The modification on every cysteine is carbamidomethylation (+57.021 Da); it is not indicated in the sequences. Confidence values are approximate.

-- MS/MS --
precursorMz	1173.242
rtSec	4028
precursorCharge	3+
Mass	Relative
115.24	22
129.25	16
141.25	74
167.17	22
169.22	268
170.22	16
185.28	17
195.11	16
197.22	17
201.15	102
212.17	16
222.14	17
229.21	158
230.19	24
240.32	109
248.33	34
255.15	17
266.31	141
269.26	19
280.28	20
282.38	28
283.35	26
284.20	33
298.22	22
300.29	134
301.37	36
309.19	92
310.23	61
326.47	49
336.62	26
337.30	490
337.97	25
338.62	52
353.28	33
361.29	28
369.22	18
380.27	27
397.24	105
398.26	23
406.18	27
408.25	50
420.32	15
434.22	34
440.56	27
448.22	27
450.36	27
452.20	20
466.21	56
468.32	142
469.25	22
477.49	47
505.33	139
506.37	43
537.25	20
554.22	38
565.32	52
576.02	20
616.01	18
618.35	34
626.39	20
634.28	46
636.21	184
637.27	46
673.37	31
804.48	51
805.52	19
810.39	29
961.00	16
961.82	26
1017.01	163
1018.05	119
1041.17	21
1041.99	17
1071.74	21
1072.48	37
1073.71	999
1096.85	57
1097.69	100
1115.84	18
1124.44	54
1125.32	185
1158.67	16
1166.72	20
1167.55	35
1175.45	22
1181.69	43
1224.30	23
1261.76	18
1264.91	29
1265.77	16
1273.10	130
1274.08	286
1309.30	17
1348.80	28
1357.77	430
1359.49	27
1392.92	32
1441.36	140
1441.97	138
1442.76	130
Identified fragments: y32 3+ 1073.71 | y26 2+ 1357.77 | y24 2+ 1274.08 | y21 2+ 1125.32 | b2 229.21 | b5 468.32 | y28 2+ 1441.97 | b3 300.29 | b4 397.24 | a2 201.15 | y33 3+ 1097.69 | b6 565.32 | b9 804.48 | y22 2+ 1181.69 | y2 248.33 | b7-H2O 618.35 | y3 361.29 | b5-H2O 450.36 | b4 iso1 398.26 | b5 iso1 469.25 | b9 iso1 805.52
Match: DLAPAPAPAPAPSLPGN[Deamidated]LGDGTLSCRPECSGELTK, 45%; DLAPAPAPAPAPSLPGNLGDGTLSCRPECSGELTK isolated at M+1, 25%; something else, 30%
Deamidation and a 13C precursor both add about 1 Da.

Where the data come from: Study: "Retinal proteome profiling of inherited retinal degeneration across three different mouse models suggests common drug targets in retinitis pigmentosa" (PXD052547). Source species: Mus musculus. Recorded for this sample: material: retina; genotype: RhoP23H/WT heterozygous; health: retinitis pigmentosa model (autosomal dominant). Peptides were produced with trypsin as the protease. Measured on Orbitrap Fusion Lumos (HCD). Fragment m/z values are accurate only to about 0.5.